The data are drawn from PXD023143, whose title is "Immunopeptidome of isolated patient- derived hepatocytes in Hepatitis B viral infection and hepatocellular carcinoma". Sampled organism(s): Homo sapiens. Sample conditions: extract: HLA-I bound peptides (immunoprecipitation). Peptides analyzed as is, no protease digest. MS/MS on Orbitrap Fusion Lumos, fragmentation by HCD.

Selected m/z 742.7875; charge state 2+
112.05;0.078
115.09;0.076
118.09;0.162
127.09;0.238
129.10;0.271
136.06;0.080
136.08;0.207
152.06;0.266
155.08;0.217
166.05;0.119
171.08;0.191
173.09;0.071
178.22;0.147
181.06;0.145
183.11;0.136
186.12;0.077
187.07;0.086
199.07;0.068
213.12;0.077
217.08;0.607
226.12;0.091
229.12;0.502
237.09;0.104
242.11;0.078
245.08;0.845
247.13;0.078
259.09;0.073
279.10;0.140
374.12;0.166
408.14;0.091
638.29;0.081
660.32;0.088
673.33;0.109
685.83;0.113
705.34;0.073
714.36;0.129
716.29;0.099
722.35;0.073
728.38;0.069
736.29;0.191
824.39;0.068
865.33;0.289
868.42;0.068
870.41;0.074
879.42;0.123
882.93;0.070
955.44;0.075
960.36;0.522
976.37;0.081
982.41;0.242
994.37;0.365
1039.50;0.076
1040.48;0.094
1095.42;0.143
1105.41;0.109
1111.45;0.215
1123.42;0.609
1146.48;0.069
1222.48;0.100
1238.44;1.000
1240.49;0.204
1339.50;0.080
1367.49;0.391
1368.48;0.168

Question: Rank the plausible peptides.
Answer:
* DEEEGRDEYDEV (confidence 0.99)

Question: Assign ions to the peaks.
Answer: 118.09 = y1 | 247.13 = y2 | 982.41 = y8 | 1111.45 = y9 | 1240.49 = y10 | 245.08 = b2 | 374.12 = b3 | 716.29 = b6 | 960.36 = b8 | 1123.42 = b9 | 1238.44 = b10 | 1367.49 = b11 | 229.12 = y2-H2O | 1222.48 = y10-H2O | 1105.41 = b9-H2O | 217.08 = a2 | 1095.42 = a9 | 1339.50 = a11 | 187.07 = EG internal | 259.09 = EE internal | 279.10 = YD internal | 408.14 = DEY internal | 136.08 = imm. Y